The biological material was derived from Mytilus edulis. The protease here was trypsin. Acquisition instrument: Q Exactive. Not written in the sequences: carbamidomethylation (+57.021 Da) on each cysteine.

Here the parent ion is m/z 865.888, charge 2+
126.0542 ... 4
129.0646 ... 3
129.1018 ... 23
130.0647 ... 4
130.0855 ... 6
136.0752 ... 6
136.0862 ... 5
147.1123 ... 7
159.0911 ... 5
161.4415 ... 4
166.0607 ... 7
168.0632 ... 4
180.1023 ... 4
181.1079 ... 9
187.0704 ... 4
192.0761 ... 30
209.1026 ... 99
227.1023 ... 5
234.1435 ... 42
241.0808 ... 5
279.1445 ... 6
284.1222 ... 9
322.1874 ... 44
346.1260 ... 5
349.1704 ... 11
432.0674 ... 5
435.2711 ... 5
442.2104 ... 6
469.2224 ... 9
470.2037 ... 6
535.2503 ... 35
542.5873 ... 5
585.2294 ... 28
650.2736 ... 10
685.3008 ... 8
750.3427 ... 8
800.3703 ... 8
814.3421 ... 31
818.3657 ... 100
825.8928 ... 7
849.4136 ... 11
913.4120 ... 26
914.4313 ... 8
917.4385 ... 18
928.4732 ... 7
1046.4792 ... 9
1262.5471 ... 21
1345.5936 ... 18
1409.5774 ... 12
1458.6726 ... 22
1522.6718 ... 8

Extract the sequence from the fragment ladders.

Converting the precursor at m/z 865.888 (2+) to neutral mass gives 1729.761 Da.

y ions: C-terminus first, starting mass water plus a proton (19.018):
y1 147.1123: +128.0945 = K
y2 234.1435: +87.0312 = S
y3 349.1704: +115.0269 = D
y4 535.2503: +186.0799 = W
y5 650.2736: +115.0233 = D
y7 818.3657: +168.0921 = a gap, perhaps A + P
y8 917.4385: +99.0728 = V
y9 1046.4792: +129.0407 = E
y11 1262.5471: +216.0679 = a gap, perhaps D + T, or E + S
y12 1409.5774: +147.0303 = M(+15.99)
y13 1522.6718: +113.0944 = L/I
Subtract the last y ion from the whole peptide (MH+): 208.10 = a gap, perhaps A + H

b ladder, read from the N-terminal end, beginning with a proton (1.007):
b2 209.1026: +208.0953 = a gap, perhaps A + H
b3 322.1874: +113.0848 = L/I
b4 469.2224: +147.0350 = M(+15.99)
b6 685.3008: +216.0784 = a gap, perhaps D + T, or E + S
b7 814.3421: +129.0413 = E
b8 913.4120: +99.0699 = V

So far the sequence reads [208.0953 Da]LM[+15.9949][216.0784 Da]EV[168.0921 Da]DWDSK, with masses in place of the unread parts. Any L could be I.

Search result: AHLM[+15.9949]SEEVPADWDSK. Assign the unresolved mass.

AH accounts for the 208.0953 gap (calc. 208.096).
SE accounts for the 216.0784 gap (calc. 216.075).
PA accounts for the 168.0921 gap (calc. 168.090).
Total: 1729.762 Da calculated, 1729.761 Da from the precursor.

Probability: 99%
Fragment annotation: y1 = 147.1123, y2 = 234.1435, y3 = 349.1704, y4 = 535.2503, y5 = 650.2736, y7 = 818.3657, y8 = 917.4385, y9 = 1046.4792, y11 = 1262.5471, y12 = 1409.5774, y13 = 1522.6718, b2 = 209.1026, b3 = 322.1874, b4 = 469.2224, b6 = 685.3008, b7 = 814.3421, b8 = 913.4120, y1-H2O = 129.1018, y1-NH3 = 130.0855, y12-CH4SO = 1345.5936, y13-CH4SO = 1458.6726, b7-CH4SO = 750.3427, b8-CH4SO = 849.4136, a2 = 181.1079, int. AD = 187.0704, int. PAD = 284.1222, int. SEE = 346.1260, int. PADW = 470.2037, int. PADWD = 585.2294, immonium W = 159.0911